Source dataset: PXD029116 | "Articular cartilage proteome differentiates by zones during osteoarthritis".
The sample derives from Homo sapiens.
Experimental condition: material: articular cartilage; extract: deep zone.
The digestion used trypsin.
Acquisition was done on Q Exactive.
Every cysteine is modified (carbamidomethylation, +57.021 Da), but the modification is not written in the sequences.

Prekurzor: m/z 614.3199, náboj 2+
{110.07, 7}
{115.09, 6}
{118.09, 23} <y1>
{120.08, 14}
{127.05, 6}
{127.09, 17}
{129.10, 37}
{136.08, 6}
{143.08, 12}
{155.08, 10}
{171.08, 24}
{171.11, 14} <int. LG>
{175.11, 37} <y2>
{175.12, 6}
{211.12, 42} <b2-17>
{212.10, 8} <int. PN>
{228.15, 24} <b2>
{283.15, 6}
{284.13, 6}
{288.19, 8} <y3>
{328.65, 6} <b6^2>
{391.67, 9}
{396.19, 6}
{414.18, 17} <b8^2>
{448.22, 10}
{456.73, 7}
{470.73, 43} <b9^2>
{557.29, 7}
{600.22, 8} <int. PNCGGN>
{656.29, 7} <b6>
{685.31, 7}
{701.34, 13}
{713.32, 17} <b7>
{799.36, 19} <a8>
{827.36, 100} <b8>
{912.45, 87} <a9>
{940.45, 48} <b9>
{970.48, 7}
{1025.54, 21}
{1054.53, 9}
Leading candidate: ARPNCGGNLLGV (prob. 0.99)
PTMs: only the fixed ones | Elemental formula: C50H86N18O16S | Calculated monoisotopic mass: 1226.6190 Da | Precursor error: +5.1 ppm | Backbone bonds with an ion: 7 of 11 | Source protein: Aggrecan core protein (ACAN, P16112) | Position in protein: 314-325 | Measured neutral mass: 1226.625 Da | Order not shown by the fragments: A1-R2, P3-G6